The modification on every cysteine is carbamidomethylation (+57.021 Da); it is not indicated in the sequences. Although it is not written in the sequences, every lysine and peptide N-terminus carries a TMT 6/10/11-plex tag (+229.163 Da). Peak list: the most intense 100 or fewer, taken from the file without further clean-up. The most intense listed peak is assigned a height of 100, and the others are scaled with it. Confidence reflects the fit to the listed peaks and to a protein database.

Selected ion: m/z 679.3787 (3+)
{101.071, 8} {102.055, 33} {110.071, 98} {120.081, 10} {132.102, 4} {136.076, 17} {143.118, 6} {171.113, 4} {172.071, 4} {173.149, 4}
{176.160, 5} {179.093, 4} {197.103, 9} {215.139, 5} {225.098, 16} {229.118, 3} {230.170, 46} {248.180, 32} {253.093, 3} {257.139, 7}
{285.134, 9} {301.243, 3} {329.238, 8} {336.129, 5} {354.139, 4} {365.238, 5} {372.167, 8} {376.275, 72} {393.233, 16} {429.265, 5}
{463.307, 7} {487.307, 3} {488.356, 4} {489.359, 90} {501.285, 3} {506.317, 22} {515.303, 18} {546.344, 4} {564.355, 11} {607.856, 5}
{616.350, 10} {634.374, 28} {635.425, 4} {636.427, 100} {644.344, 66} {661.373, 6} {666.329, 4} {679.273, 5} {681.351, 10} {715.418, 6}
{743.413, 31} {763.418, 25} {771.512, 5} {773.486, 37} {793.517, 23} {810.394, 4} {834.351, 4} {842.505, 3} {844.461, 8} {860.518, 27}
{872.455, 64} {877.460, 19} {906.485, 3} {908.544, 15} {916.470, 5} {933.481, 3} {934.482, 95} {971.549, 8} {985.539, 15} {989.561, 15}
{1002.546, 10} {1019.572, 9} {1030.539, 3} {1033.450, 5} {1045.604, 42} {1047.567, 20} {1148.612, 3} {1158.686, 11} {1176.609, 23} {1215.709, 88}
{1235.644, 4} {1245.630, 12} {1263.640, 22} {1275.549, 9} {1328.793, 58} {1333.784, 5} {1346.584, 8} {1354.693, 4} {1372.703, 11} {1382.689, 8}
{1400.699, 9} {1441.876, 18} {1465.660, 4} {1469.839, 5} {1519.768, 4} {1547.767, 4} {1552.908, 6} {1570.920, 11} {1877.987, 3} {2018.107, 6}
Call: YLQENGIESHFIK (confidence 0.99)
Elemental formula: C88[13C]8H148N20[15N]2O26 | Calculated monoisotopic mass: 2035.1144 Da | Precursor error: -0.1 ppm | Share of listed intensity explained: 58% | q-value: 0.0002 | Protein match: Phosphoribosylaminoimidazole-succinocarboxamide synthase (purC, P65891) | Location: 57-69 | Order not shown by the fragments: none
Ion assignments: 101.071: immonium Q; 102.055: immonium E; 110.071: immonium H; 120.081: immonium F; 136.076: immonium Y; 143.118: int. GI-CO; 171.113: int. GI; 172.071: int. NG; 197.103: int. SH-CO; 225.098: int. SH; 230.170: whole tag; 257.139: int. HF-CO; 285.134: int. HF; 336.129: int. ESH-H2O; 354.139: int. ESH; 365.238: a1; 372.167: int. SHF; 376.275: y1; 393.233: b1; 489.359: y2; 506.317: b2; 634.374: b3; 636.427: y3; 763.418: b4; 773.486: y4; 842.505: y5-H2O; 860.518: y5; 877.460: b5; 906.485: a6; 916.470: b6-H2O; 934.482: b6; 971.549: y6-H2O; 989.561: y6; 1019.572: a7; 1030.539: b7-NH3; 1047.567: b7; 1148.612: a8; 1176.609: b8; 1235.644: a9; 1245.630: b9-H2O; 1263.640: b9; 1372.703: a10; 1382.689: b10-H2O; 1400.699: b10; 1519.768: a11; 1547.767: b11

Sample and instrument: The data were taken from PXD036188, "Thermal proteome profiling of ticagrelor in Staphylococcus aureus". Sampled organism(s): Staphylococcus aureus. Conditions of this sample: tmt mix: ticagrelor doses and temperatures (2D thermal proteome profiling). Proteins were cut into peptides with trypsin. Instrument used: Q Exactive.